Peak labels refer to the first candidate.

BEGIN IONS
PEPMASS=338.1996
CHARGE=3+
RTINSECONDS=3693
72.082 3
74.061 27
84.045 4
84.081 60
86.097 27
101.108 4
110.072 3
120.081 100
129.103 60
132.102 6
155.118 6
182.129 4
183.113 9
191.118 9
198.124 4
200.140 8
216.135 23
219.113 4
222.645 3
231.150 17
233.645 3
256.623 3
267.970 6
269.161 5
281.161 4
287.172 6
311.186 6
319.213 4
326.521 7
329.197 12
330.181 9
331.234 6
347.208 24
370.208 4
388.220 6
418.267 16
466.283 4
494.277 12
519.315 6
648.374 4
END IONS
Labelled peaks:
- 132.102: y1 +L
- 331.234: y3 +KA
- 418.267: y4 +S
- 519.315: y5 +T
- 200.140: b2 +KA
- 347.208: b3 +F
- 494.277: b4 +F
- 648.374: y6-18
- 182.129: b2-18
- 183.113: b2-17
- 329.197: b3-18
- 330.181: b3-17
- 101.108: a1
- 319.213: a3
- 466.283: a4
- 191.118: int AF-28
- 198.124: int SK-18
- 216.135: int SK
- 219.113: int AF
- 269.161: int SKA-18
- 287.172: int SKA
- 388.220: int TSKA
- 74.061: T immonium
- 84.081: K-17 immonium
- 86.097: L/I immonium
- 120.081: F immonium
Candidate sequences:
#1 KAFFTSKAL (confident, 99%)
Modifications: none
Precursor error: +1.6 ppm
Intensity explained: 76%
Cleavages seen: 6 of 8
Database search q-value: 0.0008
Protein: Pre-mRNA-processing-splicing factor 8 (PRPF8, Q6P2Q9)
Taxon: Homo sapiens
Precursor neutral mass: 1011.577 Da

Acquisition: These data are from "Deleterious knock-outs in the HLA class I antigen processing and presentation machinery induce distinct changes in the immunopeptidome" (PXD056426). The sample material stems from Homo sapiens. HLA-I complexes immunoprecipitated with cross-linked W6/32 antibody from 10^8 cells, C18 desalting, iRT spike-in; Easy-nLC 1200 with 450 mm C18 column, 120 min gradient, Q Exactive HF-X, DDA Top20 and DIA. Sample details: strain: HAP1; material: cultured cells; extract: HLA class I immunopeptides (W6/32 immunoprecipitation). Protease treatment was omitted before the peptides were measured. Peptides were fragmented with HCD.